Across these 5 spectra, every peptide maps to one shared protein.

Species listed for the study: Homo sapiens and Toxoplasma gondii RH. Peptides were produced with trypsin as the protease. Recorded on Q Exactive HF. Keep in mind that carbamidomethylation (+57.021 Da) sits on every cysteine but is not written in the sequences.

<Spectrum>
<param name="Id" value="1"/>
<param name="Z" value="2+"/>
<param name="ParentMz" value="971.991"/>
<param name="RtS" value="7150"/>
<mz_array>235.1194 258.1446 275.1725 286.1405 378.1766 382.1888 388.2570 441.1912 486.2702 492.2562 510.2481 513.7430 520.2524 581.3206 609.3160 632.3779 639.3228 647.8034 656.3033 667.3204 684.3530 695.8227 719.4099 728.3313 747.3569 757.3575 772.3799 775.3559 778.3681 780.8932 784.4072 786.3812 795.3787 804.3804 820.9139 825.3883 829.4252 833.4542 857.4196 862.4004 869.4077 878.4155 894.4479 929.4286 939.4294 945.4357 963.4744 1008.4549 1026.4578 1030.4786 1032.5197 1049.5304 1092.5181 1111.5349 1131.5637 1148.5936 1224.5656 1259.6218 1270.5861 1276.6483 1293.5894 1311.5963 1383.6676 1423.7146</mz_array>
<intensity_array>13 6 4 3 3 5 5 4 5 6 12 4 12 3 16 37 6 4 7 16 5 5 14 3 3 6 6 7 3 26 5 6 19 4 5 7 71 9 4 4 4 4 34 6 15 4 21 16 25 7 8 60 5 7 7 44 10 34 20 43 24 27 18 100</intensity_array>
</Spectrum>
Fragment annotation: y2 +QK 275.1725 | y3 +L 388.2570 | y5 +PF 632.3779 | y6 +S 719.4099 | y7 +N 833.4542 | y9 +SE 1049.5304 | y10 +V 1148.5936 | y11 +Q 1276.6483 | y12 +F 1423.7146 | y13^2+ +H 780.8932 | y14^2+ +P 829.4252 | b3 +IGD 286.1405 | b5 +PH 520.2524 | b6 +F 667.3204 | b7 +Q 795.3787 | b8 +V 894.4479 | b11 +SEN 1224.5656 | b12 +S 1311.5963 | b12^2+ 656.3033 | b14^2+ +PF 778.3681 | y10-NH3 1131.5637 | y11-NH3 1259.6218 | y13-NH3^2+ 772.3799 | y14-NH3^2+ 820.9139 | y15-NH3^2+ 878.4155 | b10-H2O 1092.5181 | b12-H2O 1293.5894 | b13-H2O^2+ 695.8227 | a3 258.1446 | a5 492.2562 | a6 639.3228 | precursor-NH3^2+ 963.4744 | internal PH 235.1194 | internal PHF 382.1888 | internal PFLQ 486.2702 | internal PHFQ 510.2481 | internal PHFQV 609.3160
Top candidate: IGDPHFQVSENSPFLQK
Assignment confidence: confident, 99%
Could also be: -

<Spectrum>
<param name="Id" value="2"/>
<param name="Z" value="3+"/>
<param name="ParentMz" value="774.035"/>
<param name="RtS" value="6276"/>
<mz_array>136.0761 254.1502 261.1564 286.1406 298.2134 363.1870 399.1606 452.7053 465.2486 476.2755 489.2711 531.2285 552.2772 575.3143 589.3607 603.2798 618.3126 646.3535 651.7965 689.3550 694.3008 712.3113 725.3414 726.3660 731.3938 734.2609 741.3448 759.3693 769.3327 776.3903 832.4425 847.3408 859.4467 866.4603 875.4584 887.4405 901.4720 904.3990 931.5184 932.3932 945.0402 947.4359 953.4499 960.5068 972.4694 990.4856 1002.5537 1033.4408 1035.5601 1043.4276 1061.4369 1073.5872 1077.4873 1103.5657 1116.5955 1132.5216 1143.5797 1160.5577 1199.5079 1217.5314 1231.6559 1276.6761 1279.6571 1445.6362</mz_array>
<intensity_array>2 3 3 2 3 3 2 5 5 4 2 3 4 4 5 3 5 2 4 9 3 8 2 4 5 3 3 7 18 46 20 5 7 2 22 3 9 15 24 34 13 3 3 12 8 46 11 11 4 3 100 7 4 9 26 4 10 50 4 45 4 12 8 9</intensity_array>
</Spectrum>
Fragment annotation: y2 +NK 261.1564 | y5 +NTV 575.3143 | y6 +N 689.3550 | y7 +S 776.3903 | y8 +V 875.4584 | y9 +D 990.4856 | y10 +L 1103.5657 | b4 465.2486 | b5 +S 552.2772 | b6 +C 712.3113 | b7 +G 769.3327 | b8 +Y 932.3932 | b9 +E 1061.4369 | b9^2+ 531.2285 | b11 +VG 1217.5314 | b13 +LD 1445.6362 | y7-NH3 759.3693 | y9-H2O 972.4694 | b6-H2O 694.3008 | b9-H2O 1043.4276 | b11-H2O 1199.5079 | a8 904.3990 | a9 1033.4408 | internal EVG 286.1406 | immonium Y 136.0761
Top candidate: DVLHSCGYEVGLDVSNNTVNK
Assignment confidence: confident, 99%
Could also be: -

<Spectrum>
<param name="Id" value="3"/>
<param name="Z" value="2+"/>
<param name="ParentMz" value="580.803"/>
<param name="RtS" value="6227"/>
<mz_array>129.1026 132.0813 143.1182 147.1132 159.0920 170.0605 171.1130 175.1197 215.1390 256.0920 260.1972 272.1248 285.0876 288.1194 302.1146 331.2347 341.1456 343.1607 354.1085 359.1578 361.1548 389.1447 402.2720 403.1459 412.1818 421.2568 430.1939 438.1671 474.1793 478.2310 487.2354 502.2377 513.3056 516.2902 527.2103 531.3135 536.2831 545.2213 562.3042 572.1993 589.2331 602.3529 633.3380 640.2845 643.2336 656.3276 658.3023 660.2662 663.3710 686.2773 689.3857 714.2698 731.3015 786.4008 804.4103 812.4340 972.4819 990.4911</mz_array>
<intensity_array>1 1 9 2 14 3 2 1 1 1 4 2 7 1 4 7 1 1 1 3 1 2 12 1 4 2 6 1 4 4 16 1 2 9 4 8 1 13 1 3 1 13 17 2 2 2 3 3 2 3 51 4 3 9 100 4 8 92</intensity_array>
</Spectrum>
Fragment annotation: y1 +K 147.1132 | y2 +L 260.1972 | y3 +A 331.2347 | y4 +A 402.2720 | y5 +E 531.3135 | y6 +A 602.3529 | y7 +S 689.3857 | y8 +D 804.4103 | y9 +W 990.4911 | b2 +AV 171.1130 | y1-H2O 129.1026 | y5-H2O 513.3056 | y8-H2O 786.4008 | y9-H2O 972.4819 | y9-NH3^2+ 487.2354 | y10-H2O^2+ 536.2831 | a2 143.1182 | internal AEA 272.1248 | internal SAE 288.1194 | internal WD 302.1146 | internal AEAA 343.1607 | internal SAEA 359.1578 | internal WDS 389.1447 | internal DSAE 403.1459 | immonium W 159.0920
Top candidate: AVWDSAEAALK
Assignment confidence: confident, 99%
Could also be: -

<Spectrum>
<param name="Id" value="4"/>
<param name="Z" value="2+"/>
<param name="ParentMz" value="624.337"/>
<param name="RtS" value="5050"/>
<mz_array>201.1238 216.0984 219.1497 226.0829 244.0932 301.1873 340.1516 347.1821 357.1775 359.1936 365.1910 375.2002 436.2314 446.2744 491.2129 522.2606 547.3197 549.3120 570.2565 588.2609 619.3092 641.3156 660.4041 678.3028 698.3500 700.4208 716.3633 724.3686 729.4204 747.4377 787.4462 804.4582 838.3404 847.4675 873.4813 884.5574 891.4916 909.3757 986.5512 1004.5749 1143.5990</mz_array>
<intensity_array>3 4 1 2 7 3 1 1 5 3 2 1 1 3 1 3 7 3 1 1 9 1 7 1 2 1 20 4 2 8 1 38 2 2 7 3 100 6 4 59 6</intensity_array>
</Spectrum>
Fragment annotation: y4 446.2744 | y5 +T 547.3197 | y6 +L 660.4041 | y7 +S 747.4377 | y8 +G 804.4582 | y9 +S 891.4916 | y10 +L 1004.5749 | b2 +NE 244.0932 | b3 +L 357.1775 | b6 +SGS 588.2609 | y7-H2O 729.4204 | y9-H2O 873.4813 | b2-H2O 226.0829 | b3-NH3 340.1516 | b6-H2O 570.2565 | a2 216.0984 | internal LS 201.1238 | internal GSLT 359.1936
Top candidate: NELSGSLTGLTR
Assignment confidence: confident, 99%
Could also be: -

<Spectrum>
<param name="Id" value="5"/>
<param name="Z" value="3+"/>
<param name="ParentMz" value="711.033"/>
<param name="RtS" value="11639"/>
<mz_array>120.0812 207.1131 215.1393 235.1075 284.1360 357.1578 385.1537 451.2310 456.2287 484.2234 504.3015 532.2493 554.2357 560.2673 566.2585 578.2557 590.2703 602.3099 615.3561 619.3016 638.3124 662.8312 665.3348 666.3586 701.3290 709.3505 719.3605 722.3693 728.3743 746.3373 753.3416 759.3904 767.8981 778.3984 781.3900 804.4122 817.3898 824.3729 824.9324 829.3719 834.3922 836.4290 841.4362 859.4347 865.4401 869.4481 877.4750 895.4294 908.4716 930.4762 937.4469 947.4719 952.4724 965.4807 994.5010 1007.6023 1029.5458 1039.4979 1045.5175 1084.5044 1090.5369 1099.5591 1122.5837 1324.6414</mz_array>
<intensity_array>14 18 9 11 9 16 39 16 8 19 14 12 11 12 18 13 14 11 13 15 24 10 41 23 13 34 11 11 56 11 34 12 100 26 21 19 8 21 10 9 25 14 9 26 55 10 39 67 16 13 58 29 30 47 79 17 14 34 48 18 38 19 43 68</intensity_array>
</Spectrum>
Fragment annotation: y6 666.3586 | y7 +D 781.3900 | y8 +N 895.4294 | y9 +V 994.5010 | y10 +K 1122.5837 | y11^2+ +D 619.3016 | y12 +S 1324.6414 | y12^2+ 662.8312 | y13^2+ +I 719.3605 | y14^2+ +P 767.8981 | b3 +(-17.03)-QCI 385.1537 | b4 +V 484.2234 | y14-NH3^2+ 759.3904 | a3 357.1578 | a4 456.2287
Top candidate: (-17.03)-QCIVLPISDKVNDYAASVR
Assignment confidence: confident, 99%
Could also be: -
Probably mixed in: LDSSTVWTGAASSSLVDFER [z=3] - y3 451.2310 | y4 566.2585 | y7 865.4401 | y8 952.4724

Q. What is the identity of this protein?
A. threonine--tRNA ligase (BN1205_007520, B9Q2S1, Toxoplasma gondii).

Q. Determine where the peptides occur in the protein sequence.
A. IGDPHFQVSENSPFLQK (79-95), NELSGSLTGLTR (518-529), AVWDSAEAALK (585-595), QCIVLPISDKVNDYAASVR (734-752), DVLHSCGYEVGLDVSNNTVNK (753-773).

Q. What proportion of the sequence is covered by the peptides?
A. Residue count: 80 covered of 844 total (9%).